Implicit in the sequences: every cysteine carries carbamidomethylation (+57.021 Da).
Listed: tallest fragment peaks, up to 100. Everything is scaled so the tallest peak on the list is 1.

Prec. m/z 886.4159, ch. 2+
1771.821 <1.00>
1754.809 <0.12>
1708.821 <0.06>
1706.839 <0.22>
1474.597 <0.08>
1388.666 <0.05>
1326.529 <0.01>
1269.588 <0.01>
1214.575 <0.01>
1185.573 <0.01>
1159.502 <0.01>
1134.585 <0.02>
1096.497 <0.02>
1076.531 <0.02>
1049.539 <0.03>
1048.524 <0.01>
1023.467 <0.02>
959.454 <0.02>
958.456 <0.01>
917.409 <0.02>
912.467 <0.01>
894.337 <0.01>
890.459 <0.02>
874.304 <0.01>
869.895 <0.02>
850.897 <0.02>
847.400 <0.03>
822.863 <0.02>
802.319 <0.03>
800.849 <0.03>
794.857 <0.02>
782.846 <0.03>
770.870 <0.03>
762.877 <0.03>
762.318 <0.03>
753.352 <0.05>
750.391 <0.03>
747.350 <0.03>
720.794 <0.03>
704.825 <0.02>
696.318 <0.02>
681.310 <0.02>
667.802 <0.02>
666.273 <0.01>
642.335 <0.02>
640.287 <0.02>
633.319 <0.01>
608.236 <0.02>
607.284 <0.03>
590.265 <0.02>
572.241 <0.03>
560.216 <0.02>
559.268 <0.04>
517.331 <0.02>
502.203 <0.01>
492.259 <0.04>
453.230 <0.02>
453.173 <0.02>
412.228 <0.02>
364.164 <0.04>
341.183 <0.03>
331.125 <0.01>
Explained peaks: [(1771.821, "parent+"), (1474.597, "y12+"), (559.268, "y5+"), (607.284, "b10++"), (750.391, "b7+"), (1076.531, "b9+"), (850.897, "y14++"), (696.318, "y6+"), (412.228, "y4+"), (1159.502, "y9+")]
Matches:
- ALLNNSHYYHM(ox)AHGK (prob. 0.90)
Chemical formula: C78H114N24O22S
Matched intensity: 46%
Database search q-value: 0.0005
Protein's organism: Mus musculus
Observed mass: 1770.817 Da
Residues whose order the peaks leave open: N4-S6, A12-K15

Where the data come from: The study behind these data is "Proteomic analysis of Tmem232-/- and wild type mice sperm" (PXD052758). Organism(s): Mus musculus. Proteins were proteolysed with trypsin. Data were collected on timsTOF Pro. The peak lists were processed by MaxQuant, which moves fragments of known charge to their 1+ m/z.